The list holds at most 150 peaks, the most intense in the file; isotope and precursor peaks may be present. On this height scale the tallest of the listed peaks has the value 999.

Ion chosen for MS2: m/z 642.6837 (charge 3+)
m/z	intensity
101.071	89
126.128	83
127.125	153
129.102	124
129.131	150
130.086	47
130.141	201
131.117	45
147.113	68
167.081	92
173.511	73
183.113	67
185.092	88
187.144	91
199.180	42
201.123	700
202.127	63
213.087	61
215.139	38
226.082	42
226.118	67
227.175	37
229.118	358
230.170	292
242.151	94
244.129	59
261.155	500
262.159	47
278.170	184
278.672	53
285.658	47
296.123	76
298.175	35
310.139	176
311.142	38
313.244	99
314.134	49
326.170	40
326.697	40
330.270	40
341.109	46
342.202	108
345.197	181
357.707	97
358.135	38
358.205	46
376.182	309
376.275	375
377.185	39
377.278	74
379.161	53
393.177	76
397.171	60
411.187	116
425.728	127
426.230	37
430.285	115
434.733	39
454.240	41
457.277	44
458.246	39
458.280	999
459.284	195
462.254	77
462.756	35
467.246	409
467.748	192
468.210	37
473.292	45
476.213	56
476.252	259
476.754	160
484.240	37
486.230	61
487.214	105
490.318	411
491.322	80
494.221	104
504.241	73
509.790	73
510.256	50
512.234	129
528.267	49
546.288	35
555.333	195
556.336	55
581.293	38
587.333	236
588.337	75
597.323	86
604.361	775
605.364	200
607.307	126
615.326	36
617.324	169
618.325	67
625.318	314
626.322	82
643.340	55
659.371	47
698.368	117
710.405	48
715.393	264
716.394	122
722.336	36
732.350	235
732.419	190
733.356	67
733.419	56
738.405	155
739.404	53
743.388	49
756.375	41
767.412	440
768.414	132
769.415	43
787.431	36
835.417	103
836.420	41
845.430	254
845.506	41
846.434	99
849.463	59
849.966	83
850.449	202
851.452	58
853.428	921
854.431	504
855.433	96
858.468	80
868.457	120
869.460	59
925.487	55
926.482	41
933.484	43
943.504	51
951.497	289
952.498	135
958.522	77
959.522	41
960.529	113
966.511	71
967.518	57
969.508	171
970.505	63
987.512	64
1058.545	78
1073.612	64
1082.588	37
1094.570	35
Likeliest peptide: DLPPDTTLLDLQNNK[+229.1629], secure, 99%
Elemental formula: C81[13C]4H141N20[15N]O29 | Calculated monoisotopic mass: 1925.0309 Da | Precursor mass error: -0.8 ppm | Explained intensity: 44% | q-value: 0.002 | Measured neutral mass: 1925.029 Da
Ions assigned: y1 at 376.275, y2 at 490.318, y3 at 604.361, y4 at 732.419, y5 at 845.506, y6 at 960.529, y7 at 1073.612, y13(2+) at 849.463, b2 at 229.118, b3 at 326.170, b8 at 853.428, b9 at 966.511, y2-17 at 473.292, y3-17 at 587.333, y4-17 at 715.393, y6-17 at 943.504, b7-18 at 722.336, b8-18 at 835.417, a2 at 201.123, a3 at 298.175, internal-PDT-18 at 296.123, internal-PPD at 310.139, internal-PDT at 314.134, internal-LLD at 342.202, internal-PPDT at 411.187, internal-PPDTT at 512.234, internal-PDTTL at 528.267, internal-PPDTTL at 625.318, immonium Q at 101.071, tag ion at 230.170, tag reporter at 126.128, tag reporter at 127.125, tag reporter at 129.131, tag reporter at 130.141, a2+i at 202.127, internal-PPD+i at 311.142, y1+i at 377.278, y2+i at 491.322, y3-17+i at 588.337, y3+i at 605.364, internal-PPDTTL+i at 626.322, y4-17+i at 716.394, y4+i at 733.419, b8-18+i at 836.420, y13(2+)+i at 849.966, b8+i at 854.431, b8+2i at 855.433, b9+i at 967.518

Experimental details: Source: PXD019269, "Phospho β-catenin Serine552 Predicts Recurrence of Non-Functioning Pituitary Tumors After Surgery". Taxon: Homo sapiens. Conditions of this sample: material: pituitary tumour tissue; clinical group: non-functioning pituitary tumour; extract: TiO2 phosphopeptide enrichment; tmt channels: non-invasive/non-recurrent (126), invasive (127, 129), recurrent (130); fraction: bRPLC fraction 10. The peptides result from digestion with trypsin. Fragmentation: HCD; instrument: LTQ Orbitrap.